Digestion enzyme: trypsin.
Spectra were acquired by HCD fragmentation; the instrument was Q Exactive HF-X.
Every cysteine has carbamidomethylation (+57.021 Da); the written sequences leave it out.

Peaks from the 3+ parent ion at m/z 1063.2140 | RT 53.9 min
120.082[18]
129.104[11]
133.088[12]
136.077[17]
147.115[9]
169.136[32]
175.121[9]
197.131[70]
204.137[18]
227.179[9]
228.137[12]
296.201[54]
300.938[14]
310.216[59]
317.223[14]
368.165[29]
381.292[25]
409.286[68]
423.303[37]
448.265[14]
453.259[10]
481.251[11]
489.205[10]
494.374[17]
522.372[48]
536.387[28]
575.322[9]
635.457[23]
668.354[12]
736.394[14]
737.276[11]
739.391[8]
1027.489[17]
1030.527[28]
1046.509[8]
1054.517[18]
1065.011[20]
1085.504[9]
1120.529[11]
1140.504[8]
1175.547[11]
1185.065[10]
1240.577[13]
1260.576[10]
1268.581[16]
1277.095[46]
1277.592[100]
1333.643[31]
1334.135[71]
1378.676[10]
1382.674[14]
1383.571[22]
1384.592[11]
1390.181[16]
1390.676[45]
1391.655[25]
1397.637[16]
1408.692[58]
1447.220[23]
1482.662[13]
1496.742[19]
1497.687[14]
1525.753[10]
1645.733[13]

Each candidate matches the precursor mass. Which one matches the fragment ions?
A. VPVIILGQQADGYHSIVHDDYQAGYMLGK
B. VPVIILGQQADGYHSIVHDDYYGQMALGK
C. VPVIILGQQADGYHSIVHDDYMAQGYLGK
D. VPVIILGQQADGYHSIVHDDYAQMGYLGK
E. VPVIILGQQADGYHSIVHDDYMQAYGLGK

The answer is VPVIILGQQADGYHSIVHDDYQAGYMLGK, option A. Matched b and y ions stand at 18 for A, 15 for B, 16 for C, 16 for D and 16 for E.

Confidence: 0.99
What each peak is:
y1 +K: 147.115
y2 +G: 204.137
y3 +L: 317.223
y4 +M: 448.265
y6 +GY: 668.354
y7 +A: 739.391
y9 +YQ: 1030.527
y11 +DD: 1260.576
y12 +H: 1397.637
y18++: 1027.489
y20++ +AD: 1120.529
y23++ +GQQ: 1277.095
y24++ +L: 1333.643
y25++ +I: 1390.181
b2 +VP: 197.131
b3 +V: 296.201
b4 +I: 409.286
b5 +I: 522.372
b6 +L: 635.457
y1-H2O: 129.104
y21-H2O++: 1175.547
y23-NH3++: 1268.581
a2: 169.136
a4: 381.292
a5: 494.374
PVI internal: 310.216
PVII internal: 423.303
PVIIL internal: 536.387
immonium Y: 136.077
y23++ 13C: 1277.592
y24++ 13C: 1334.135
y25++ 13C: 1390.676